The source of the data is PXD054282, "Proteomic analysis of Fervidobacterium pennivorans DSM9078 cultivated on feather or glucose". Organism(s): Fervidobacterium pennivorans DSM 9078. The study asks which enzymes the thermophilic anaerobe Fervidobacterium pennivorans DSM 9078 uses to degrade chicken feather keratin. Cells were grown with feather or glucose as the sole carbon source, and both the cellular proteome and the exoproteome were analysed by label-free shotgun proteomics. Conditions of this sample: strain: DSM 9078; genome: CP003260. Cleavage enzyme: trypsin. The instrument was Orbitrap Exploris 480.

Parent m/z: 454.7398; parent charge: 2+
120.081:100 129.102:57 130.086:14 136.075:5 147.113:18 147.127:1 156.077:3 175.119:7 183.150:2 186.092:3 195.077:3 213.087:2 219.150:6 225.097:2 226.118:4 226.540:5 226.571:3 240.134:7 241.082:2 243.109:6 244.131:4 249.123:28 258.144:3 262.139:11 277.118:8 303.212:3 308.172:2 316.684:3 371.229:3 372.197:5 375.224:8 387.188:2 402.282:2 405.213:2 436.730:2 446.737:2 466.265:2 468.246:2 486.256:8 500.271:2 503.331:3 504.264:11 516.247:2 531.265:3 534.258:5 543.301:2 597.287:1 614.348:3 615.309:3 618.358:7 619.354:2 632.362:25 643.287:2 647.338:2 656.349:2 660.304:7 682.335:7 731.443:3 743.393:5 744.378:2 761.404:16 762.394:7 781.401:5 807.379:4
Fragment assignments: 120.08 -> F immonium; 129.10 -> y1-H2O+; 130.09 -> y1-NH3+; 147.11 -> y1+; 240.13 -> int EK-H2O; 244.13 -> y2-H2O+; 249.12 -> a2+; 258.14 -> int EK; 262.14 -> y2+; 277.12 -> b2+; 308.17 -> y5-NH3++; 316.68 -> y5++; 371.23 -> int KEI; 372.20 -> y6-H2O++; 375.22 -> y3+; 387.19 -> int EKE; 405.21 -> b3+; 486.26 -> y4-H2O+; 500.27 -> int EKEI; 504.26 -> y4+; 516.25 -> b4-H2O+; 534.26 -> b4+; 614.35 -> y5-H2O+; 632.36 -> y5+; 647.34 -> b5+; 743.39 -> y6-H2O+; 744.38 -> y6-NH3+; 761.40 -> y6+
Ranking:
1. FEKEIDK, 0.99
Mass error: -0.1 ppm
Explained intensity: 74%
Bond coverage: 6 of 6
Protein: ABC-type dipeptide transport system, periplasmic component (Ferpe_1837, H9UEE5)
Protein positions: 502-508
Species: Fervidobacterium pennivorans
Specificity: one end was not made by the enzyme
Residues whose order the peaks leave open: none